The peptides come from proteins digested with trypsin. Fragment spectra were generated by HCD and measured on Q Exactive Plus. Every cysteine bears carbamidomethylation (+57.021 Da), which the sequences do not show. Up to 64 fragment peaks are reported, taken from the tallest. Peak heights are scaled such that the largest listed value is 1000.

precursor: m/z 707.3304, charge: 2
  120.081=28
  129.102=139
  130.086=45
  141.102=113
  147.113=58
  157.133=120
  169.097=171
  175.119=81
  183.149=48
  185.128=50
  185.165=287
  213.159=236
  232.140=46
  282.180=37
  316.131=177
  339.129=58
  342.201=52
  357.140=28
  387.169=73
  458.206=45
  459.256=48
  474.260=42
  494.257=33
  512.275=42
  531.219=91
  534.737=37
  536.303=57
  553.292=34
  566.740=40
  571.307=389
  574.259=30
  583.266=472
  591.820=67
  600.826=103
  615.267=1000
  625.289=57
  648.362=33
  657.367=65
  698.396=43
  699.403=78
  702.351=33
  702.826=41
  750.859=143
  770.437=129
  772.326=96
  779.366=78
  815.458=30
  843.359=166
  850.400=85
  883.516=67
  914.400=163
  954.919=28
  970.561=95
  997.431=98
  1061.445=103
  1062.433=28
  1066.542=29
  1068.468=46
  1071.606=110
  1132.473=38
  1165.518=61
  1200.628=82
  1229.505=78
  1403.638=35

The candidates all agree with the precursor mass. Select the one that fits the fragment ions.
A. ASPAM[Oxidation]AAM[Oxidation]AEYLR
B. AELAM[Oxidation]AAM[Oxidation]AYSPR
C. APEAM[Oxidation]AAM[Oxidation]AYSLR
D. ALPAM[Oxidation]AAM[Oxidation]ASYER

Candidate D: ALPAM[Oxidation]AAM[Oxidation]ASYER.

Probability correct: 0.99
Fragment matches:
ion	m/z
a2	157.13
y1	175.12
b2	185.13
b3	282.18
internal-PAM[Oxidation]	316.13
internal-PAM[Oxidation]A	387.17
internal-PAM[Oxidation]AA	458.21
y9^2	531.22
y10-CH4SO^2	534.74
y10^2	566.74
y11-CH4SO^2	583.27
y11^2	615.27
y5	625.29
y6	772.33
y7-CH4SO	779.37
y7	843.36
y8-CH4SO	850.40
y8	914.40
y9-CH4SO	997.43
y9	1061.45
y10-CH4SO	1068.47
y10	1132.47
y11	1229.51